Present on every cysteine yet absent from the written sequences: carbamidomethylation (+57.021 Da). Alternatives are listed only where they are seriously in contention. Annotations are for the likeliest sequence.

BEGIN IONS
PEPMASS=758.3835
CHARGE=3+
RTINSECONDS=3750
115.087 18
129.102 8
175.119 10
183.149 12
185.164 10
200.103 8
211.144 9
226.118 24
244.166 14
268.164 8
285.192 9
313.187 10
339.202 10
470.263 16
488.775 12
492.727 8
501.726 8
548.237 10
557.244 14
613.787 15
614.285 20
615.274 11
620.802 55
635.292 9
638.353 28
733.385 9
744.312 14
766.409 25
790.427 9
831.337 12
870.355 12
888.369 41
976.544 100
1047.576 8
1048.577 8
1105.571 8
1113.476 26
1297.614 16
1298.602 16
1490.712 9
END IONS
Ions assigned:
ion	m/z
y2 +PK	244.166
y4 +PE	470.263
y6 +PA	638.353
y8 +GA	766.409
y10 +PL	976.544
y10^2	488.775
y11 +A	1047.576
b5	615.274
b6 +E	744.312
b7 +S	831.337
b8 +G	888.369
b10 +PQ	1113.476
b10^2	557.244
b11^2 +L	613.787
b12 +A	1297.614
y1-H2O	129.102
b8-H2O	870.355
b10-H2O^2	548.237
b14-NH3	1490.712
int PL-CO	183.149
int PL	211.144
int PQ	226.118
int PLG	268.164
int QLA	313.187
int PQL	339.202
b11^2 13C	614.285
y11 13C	1048.577
First choice: REEAEESGPQLAPLGAPAPEPK
Conf.: high
Elemental formula: C98H157N27O35
Error: -2.1 ppm
Bond coverage: 11 of 21
Protein: EF-hand domain-containing protein D1 (EFHD1, Q9BUP0)
Order not shown by the fragments: R1-E5, P9-Q10, P13-L14, G15-A16, P17-A18, P19-E20, P21-K22

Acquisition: Taxon: Homo sapiens. Recorded for this sample: method: Q Exactive, LC-MS/MS. Proteins were cut into peptides with trypsin. Peptides were fragmented with HCD.